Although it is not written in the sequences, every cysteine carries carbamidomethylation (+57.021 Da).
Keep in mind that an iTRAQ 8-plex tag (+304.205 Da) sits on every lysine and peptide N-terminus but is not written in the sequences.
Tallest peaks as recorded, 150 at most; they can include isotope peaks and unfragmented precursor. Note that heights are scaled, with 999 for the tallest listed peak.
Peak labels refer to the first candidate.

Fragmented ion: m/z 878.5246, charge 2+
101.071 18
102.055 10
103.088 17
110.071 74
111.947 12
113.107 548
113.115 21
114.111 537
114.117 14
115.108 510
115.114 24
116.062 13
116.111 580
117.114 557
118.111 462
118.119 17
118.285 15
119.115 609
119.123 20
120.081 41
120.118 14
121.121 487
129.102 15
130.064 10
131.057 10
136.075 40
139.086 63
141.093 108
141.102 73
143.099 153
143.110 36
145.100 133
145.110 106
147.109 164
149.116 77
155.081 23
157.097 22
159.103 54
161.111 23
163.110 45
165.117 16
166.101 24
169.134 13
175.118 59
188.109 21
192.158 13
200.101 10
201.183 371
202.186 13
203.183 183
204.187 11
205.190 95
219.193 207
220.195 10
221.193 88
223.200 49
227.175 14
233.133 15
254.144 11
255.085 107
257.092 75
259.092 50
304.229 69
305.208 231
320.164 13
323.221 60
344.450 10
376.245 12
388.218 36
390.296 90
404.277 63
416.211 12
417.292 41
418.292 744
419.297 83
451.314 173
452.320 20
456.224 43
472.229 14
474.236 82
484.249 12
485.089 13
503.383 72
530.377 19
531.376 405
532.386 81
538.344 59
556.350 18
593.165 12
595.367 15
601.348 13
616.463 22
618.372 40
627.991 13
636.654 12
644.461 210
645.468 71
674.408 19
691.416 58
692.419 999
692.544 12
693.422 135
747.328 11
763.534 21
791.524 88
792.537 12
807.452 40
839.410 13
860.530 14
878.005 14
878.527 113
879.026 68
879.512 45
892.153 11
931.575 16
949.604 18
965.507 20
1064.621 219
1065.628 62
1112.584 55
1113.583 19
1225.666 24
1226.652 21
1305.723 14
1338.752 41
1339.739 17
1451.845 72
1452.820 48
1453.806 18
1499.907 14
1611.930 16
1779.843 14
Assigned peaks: 451.314 y1 | 538.344 y2 | 595.367 y3 | 692.419 y4 | 807.452 y5 | 965.507 y7 | 1112.584 y8 | 1225.666 y9 | 1338.752 y10 | 418.292 b1 | 531.376 b2 | 644.461 b3 | 791.524 b4 | 949.604 b6 | 1064.621 b7 | 1305.723 b10 | 674.408 y4-H2O | 931.575 b6-H2O | 390.296 a1 | 503.383 a2 | 616.463 a3 | 763.534 a4 | 155.081 internal PG | 227.175 internal II | 305.208 cleaved tag | 113.107 reporter | 113.115 reporter | 114.111 reporter | 114.117 reporter | 115.108 reporter | 115.114 reporter | 116.111 reporter | 117.114 reporter | 118.111 reporter | 118.119 reporter | 119.115 reporter | 120.118 reporter | 121.121 reporter | 419.297 b1 13C | 452.320 y1 13C | 645.468 b3 13C | 693.422 y4 13C | 1065.628 b7 13C | 1113.583 y8 13C
Potential peptides:
- LIIFSADPGSK (almost certain, 99%)
Modifications: only the fixed ones
Precursor mass error: -2.6 ppm
Bonds covered: 9 of 10
Order not fixed by the main ion series: S5-A6

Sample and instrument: Source species: Prorocentrum donghaiense. Sample conditions: material: cells; medium: K medium in filtered seawater (30 psu); itraq mix: 19, 22, 25 and 28 °C, two biological replicates each. The digest was prepared with trypsin. Instrument: Q Exactive, HCD.